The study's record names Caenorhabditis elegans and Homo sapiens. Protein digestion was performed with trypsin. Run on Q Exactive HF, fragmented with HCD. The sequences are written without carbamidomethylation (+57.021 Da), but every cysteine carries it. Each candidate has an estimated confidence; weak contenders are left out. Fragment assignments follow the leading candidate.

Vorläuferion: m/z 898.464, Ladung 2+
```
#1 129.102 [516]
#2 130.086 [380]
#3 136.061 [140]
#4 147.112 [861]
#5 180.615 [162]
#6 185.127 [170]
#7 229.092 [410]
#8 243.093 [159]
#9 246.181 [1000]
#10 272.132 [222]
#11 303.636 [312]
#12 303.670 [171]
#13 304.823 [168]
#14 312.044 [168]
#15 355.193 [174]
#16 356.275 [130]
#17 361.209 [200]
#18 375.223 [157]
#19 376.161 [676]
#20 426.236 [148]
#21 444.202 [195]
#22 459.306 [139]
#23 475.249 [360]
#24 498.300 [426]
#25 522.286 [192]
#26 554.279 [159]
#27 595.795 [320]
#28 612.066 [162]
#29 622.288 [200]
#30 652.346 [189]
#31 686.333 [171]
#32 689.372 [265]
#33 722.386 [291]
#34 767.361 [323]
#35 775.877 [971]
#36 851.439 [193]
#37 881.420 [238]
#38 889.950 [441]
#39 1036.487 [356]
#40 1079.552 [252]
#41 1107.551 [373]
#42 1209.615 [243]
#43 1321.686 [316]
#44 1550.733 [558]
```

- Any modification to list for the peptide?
  None.

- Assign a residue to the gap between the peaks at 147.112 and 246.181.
  Gap 99.069: valine (V), residue mass 99.068.

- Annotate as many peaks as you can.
  147.112	y1+
246.181	y2+
361.209	y3+
475.249	y4+
689.372	y6+
272.132	b2+
498.300	b4+
722.386	b6+
851.439	b7+
1107.551	b10+
554.279	b10++
1321.686	b12+
1550.733	b14+
775.877	b14++
129.102	y1-H2O+
130.086	y1-NH3+
595.795	b11-H2O++
652.346	b12-H2O++
767.361	b14-NH3++
1079.552	a10+
889.950	p-NH3++

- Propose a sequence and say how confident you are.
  {"RDLLSHENAATLNDVK": 0.99}

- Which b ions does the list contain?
  b2, b4, b6, b7, b10, b12 and b14.

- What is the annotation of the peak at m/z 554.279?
  m/z 554.279 is identified as b10++, representing the first 10 residues (RDLLSHENAA), charge 2+.

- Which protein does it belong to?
  Calcium uniporter protein, mitochondrial (MCU, Q8NE86, Homo sapiens), residues 165 to 180.